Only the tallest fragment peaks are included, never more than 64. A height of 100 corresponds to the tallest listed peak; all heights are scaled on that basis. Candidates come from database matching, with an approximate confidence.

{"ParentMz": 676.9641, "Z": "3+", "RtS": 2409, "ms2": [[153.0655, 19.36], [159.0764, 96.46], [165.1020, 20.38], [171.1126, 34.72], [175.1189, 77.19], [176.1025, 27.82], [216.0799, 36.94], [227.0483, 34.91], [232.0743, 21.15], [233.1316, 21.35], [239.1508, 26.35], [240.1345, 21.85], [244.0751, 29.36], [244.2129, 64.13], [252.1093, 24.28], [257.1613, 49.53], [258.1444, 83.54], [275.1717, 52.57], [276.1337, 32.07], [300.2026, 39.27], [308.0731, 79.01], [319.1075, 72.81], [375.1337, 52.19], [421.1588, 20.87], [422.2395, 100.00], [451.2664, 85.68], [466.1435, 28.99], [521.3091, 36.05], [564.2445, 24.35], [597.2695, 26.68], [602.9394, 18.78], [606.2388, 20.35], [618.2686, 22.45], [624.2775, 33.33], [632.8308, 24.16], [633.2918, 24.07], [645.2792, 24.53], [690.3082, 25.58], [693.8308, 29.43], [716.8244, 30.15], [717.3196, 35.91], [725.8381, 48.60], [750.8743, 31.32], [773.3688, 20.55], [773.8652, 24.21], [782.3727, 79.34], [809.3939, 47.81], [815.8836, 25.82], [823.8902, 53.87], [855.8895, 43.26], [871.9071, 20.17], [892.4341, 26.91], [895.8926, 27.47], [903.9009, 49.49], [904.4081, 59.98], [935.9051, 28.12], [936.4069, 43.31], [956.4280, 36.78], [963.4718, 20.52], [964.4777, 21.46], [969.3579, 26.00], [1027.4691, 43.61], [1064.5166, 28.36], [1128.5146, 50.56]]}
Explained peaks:
275.1717 y2 +QK
422.2395 y3 +F
521.3091 y4 +V
809.3939 y6 +C(cam)Q
956.4280 y7 +M(ox)
1027.4691 y8 +A
1128.5146 y9 +T
633.2918 y10++ +H
690.3082 y11++ +N
725.8381 y12++ +A
782.3727 y13++ +I
855.8895 y14++ +M(ox)
935.9051 y15++ +C(cam)
624.2775 y15+++
159.0764 b2 +SA
319.1075 b3 +C(cam)
466.1435 b4 +M(ox)
257.1613 y2-H2O
258.1444 y2-NH3
892.4341 y7-CH4SO
963.4718 y8-CH4SO
1064.5166 y9-CH4SO
693.8308 y12-CH4SO++
716.8244 y12-H2O++
717.3196 y12-NH3++
773.3688 y13-H2O++
773.8652 y13-NH3++
823.8902 y14-CH4SO++
903.9009 y15-CH4SO++
232.0743 internal AC(cam)
252.1093 internal NH
276.1337 internal FQ
308.0731 internal C(cam)M(ox)
421.1588 internal C(cam)M(ox)I
904.4081 y15-CH4SO++ 13C
936.4069 y15++ 13C
964.4777 y8-CH4SO 13C
Best hit: SAC(cam)M(ox)IANHTAM(ox)C(cam)QVFQK
Match confidence: 99%
Mods: carbamidomethylation on C3, oxidation on M4, oxidation on M11 and carbamidomethylation on C12; Calculated monoisotopic mass: 2027.8686 Da; Matched intensity: 64%; Bonds covered: 13 of 16; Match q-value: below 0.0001; Observed mass: 2027.870 Da; Order not shown by the fragments: S1-A2, C12-Q13, Q16-K17

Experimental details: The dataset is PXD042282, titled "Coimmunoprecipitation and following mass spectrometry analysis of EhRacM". Sample organism: Entamoeba histolytica HM-1:IMSS. Conditions of this sample: strain: HM-1:IMSS; material: trophozoites; genotype: HA-EhRacM overexpression; treatment: DSP crosslinking; medium: BIS medium; extract: anti-HA co-immunoprecipitation eluate. Digestion protease: trypsin. Mass spectrometer: Orbitrap Fusion Lumos.